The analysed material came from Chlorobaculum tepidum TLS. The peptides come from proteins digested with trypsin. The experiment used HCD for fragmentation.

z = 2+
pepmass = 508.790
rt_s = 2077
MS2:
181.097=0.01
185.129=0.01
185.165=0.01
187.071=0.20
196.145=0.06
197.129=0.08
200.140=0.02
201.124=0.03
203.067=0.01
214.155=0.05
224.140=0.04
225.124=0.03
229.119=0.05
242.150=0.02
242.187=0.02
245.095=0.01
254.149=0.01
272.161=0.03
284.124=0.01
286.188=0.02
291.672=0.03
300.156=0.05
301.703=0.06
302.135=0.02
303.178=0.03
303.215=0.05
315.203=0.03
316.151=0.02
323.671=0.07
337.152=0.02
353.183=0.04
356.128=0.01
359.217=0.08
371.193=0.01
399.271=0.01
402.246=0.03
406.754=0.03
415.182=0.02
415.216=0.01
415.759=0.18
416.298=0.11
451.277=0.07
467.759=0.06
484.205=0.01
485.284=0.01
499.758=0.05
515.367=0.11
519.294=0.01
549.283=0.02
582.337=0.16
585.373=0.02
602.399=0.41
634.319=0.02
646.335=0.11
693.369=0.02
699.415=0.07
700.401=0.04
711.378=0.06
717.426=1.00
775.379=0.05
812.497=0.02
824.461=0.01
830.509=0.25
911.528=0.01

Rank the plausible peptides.
DAIDSVLKR
Conf.: very strong, 99%
Other candidates: none

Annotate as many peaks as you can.
int. AI 185.129 | b2 187.071 | int. ID-CO 201.124 | int. DS 203.067 | int. ID 229.119 | int. LK 242.187 | a3 272.161 | int. DSV-H2O 284.124 | y2-NH3 286.188 | b3 300.156 | y5²⁺ 301.703 | int. DSV 302.135 | y2 303.215 | int. IDS 316.151 | y6²⁺ 359.217 | y3-NH3 399.271 | y7-H2O²⁺ 406.754 | b4 415.182 | int. IDSV 415.216 | y7²⁺ 415.759 | y3 416.298 | y8²⁺ 451.277 | b5-H2O 484.205 | y4 515.367 | y5-NH3 585.373 | y5 602.399 | y6-H2O 699.415 | y6-NH3 700.401 | y6 717.426 | y7-H2O 812.497 | y7 830.509

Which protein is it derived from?
GTPase Der (der, Q8KBK3), residues 214 to 222.

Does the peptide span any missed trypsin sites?
Number missed: 1, directly after K8.

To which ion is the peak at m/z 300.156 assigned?
The identity of the m/z 300.156 peak is b3: the first 3 residues (DAI), charge 1+.